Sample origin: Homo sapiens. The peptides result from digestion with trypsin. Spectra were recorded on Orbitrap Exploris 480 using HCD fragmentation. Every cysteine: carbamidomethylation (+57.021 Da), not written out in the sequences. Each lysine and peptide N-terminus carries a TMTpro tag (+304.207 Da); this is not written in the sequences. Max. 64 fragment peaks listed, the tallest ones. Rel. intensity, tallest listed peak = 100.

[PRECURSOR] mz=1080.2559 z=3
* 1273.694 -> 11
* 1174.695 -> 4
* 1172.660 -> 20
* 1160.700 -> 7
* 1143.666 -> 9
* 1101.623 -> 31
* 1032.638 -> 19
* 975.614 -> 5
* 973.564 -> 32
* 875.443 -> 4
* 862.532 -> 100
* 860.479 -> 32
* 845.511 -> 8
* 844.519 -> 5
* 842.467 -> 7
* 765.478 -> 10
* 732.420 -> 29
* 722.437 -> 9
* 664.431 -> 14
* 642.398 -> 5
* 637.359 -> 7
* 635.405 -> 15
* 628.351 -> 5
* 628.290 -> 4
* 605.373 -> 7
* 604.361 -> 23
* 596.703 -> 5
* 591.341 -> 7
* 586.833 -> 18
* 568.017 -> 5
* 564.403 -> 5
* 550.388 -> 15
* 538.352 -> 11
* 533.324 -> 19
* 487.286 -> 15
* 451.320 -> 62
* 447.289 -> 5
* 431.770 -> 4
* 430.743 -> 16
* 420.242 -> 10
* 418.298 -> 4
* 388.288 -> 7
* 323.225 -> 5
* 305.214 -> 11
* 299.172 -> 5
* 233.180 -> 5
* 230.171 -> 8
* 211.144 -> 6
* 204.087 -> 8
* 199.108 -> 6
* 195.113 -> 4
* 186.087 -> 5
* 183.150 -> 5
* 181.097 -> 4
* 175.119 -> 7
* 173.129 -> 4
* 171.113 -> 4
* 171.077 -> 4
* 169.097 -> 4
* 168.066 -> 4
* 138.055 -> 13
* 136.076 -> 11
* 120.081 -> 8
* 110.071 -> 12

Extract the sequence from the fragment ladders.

The precursor is at m/z 1080.2559, its charge is 3+, and its neutral mass is 3237.746 Da.

y-ion series, C-terminus onward, starting at 19.018 (water plus a proton):
y1 451.320: +432.302 = K(+304.21)
y2 550.388: +99.068 = V
y3 664.431: +114.043 = N
y4 765.478: +101.047 = T
y5 862.532: +97.054 = P
y6 975.614: +113.082 = L/I
y7 1032.638: +57.024 = G
y8 1160.700: +128.062 = Q
How far from the last y ion to MH+? 2078.05 = an unread stretch

The b ladder begins at 1.007 (a proton) and is read from the N-terminus:
b1 420.242: +419.235 = D with the terminal +304.21
b2 533.324: +113.082 = L/I
b3 604.361: +71.037 = A
b4 732.420: +128.059 = Q
b5 860.479: +128.059 = Q
b6 973.564: +113.085 = L/I
b7 1101.623: +128.059 = Q
b8 1172.660: +71.037 = A

Given the precursor mass, the b ion at 1172.660 and the y ion at 1160.700 break bonds that are 906.40 apart: an unread stretch

Together the steps give DLAQQLQA<gap 906.40>QGLPTNVK, with each open stretch written as its mass. Any L could be I.

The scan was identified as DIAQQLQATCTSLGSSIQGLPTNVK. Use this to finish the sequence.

906.40 = TC[+57.0215]TSLGSSI (calculated 906.412)
Total: 3237.752 Da calculated, 3237.746 Da from the precursor.

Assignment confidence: high, 99%
Fragment matches:
y5 862.532
y1 451.320
b5 860.479
b6 973.564
b7 1101.623
b4 732.420
b3 604.361
b8 1172.660
y7 1032.638
b2 533.324
y2 550.388
y3 664.431
cleaved tag 305.214
y4 765.478
b1 420.242
y8-NH3 1143.666
y5-NH3 845.511
y8 1160.700
b5-H2O 842.467
PT internal 199.108
LP internal 211.144
IQG internal 299.172
LP-CO internal 183.150
y6 975.614
QG internal 186.087
y5-H2O 844.519
LG internal 171.113
y5++ 431.770
PT-H2O internal 181.097